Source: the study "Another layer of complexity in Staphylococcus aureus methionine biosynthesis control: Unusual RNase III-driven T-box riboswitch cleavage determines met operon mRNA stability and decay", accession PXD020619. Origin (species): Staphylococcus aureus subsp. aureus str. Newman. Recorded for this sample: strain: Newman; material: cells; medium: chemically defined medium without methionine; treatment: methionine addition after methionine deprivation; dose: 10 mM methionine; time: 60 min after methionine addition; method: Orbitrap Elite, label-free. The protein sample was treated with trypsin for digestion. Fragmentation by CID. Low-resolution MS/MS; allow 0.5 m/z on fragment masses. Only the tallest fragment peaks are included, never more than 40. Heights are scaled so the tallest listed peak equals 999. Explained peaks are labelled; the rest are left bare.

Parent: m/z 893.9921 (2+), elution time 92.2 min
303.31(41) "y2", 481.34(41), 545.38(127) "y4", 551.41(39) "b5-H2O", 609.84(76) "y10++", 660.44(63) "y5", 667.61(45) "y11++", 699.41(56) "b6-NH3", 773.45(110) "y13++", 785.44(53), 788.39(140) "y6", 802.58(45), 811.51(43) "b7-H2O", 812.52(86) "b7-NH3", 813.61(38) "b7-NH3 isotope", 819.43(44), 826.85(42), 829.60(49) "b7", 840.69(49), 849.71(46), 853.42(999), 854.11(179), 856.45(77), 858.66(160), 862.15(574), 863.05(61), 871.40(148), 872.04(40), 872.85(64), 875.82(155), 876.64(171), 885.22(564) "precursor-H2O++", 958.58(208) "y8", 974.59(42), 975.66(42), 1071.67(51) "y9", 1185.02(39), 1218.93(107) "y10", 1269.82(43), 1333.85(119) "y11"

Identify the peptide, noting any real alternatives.
QLLVDM(ox)IAVQDLEKR - 99%

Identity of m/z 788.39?
m/z 788.39 is labelled y6, which refers to the last 6 residues (QDLEKR), charge 1+.